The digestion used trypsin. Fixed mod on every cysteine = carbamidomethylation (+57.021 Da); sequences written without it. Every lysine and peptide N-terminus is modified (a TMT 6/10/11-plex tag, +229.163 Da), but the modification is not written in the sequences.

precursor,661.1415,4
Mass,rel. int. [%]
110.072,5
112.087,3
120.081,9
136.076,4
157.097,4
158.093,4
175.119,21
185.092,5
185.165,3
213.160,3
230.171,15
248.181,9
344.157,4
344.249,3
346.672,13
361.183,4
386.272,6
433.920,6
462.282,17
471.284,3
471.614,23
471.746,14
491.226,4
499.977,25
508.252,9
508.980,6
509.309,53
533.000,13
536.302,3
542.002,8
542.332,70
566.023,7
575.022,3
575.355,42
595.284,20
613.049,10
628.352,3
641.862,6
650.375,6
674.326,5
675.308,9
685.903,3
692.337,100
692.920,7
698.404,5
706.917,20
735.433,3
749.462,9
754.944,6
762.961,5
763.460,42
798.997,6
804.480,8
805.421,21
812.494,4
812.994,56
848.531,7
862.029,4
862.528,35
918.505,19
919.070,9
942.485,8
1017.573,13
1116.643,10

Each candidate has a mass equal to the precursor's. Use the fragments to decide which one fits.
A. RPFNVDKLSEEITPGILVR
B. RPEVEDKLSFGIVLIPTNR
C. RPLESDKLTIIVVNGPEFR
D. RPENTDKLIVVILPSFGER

The answer is D. Totals of matched b and y ions: 2 for A, 3 for B, 3 for C and 25 for D.

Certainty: very strong
Annotation:
175.119,y1 +R
361.183,y3 +GE
508.252,y4 +F
595.284,y5 +S
692.337,y6 +P
346.672,y6²⁺
805.421,y7 +L
918.505,y8 +I
1017.573,y9 +V
1116.643,y10 +V
386.272,b1 +R
942.485,b6
471.746,b6²⁺
650.375,b7²⁺ +K
433.920,b7³⁺
706.917,b8²⁺ +L
471.614,b8³⁺
763.460,b9²⁺ +I
509.309,b9³⁺
812.994,b10²⁺ +V
542.332,b10³⁺
862.528,b11²⁺ +V
575.355,b11³⁺
919.070,b12²⁺ +I
613.049,b12³⁺
158.093,y1-NH3
344.157,y3-NH3
491.226,y4-NH3
674.326,y6-H2O
675.308,y6-NH3
641.862,b7-NH3²⁺
698.404,b8-NH3²⁺
754.944,b9-NH3²⁺
804.480,b10-NH3²⁺
157.097,int PS-CO
185.092,int PS
185.165,int IV-CO
213.160,int IV
112.087,immonium R-NH3
120.081,immonium F
230.171,intact tag